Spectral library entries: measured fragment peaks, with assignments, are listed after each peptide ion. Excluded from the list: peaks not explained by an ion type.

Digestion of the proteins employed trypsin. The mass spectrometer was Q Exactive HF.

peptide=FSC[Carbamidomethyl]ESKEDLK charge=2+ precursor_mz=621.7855
101.108	34	Imm-K
102.055	45	Imm-E
120.081	492	Imm-F
129.102	999	y1-H2O
130.086	203	y1-NH3
133.043	117	Imm-C(cam)
147.113	420	y1
207.112	199	a2
235.107	135	b2
242.185	88	y2-H2O
260.197	353	y2
375.225	36	y3
377.124	76	b3-H2O
486.261	31	y4-H2O
504.267	45	y4
504.736	104	y8++
548.252	171	y9++
632.356	37	y5
719.395	129	y6
848.436	101	y7
983.372	120	b8
1008.468	112	y8
1095.498	84	y9
Conf.: near certain, 99%

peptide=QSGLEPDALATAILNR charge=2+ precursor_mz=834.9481
101.071	208	a1
102.056	126	Imm-E
158.092	77	y1-NH3
175.119	518	y1
198.088	91	b2-H2O
199.071	75	b2-NH3
216.098	192	b2
240.134	91	internal-SGL-H2O
258.145	89	internal-SGL
273.120	141	b3
284.126	111	internal-PDA
300.156	182	internal-GLE
368.193	115	b4-H2O
369.175	123	b4-NH3
402.246	77	y3
497.236	170	b5-H2O
687.419	121	y6
758.452	264	y7
825.940	111	precursor-H2O++
826.448	148	precursor-H2O++ 13C
871.534	90	y8
942.573	248	y9
1154.654	999	y11
1283.697	151	y12
1453.792	73	y14
Conf.: near certain, 99%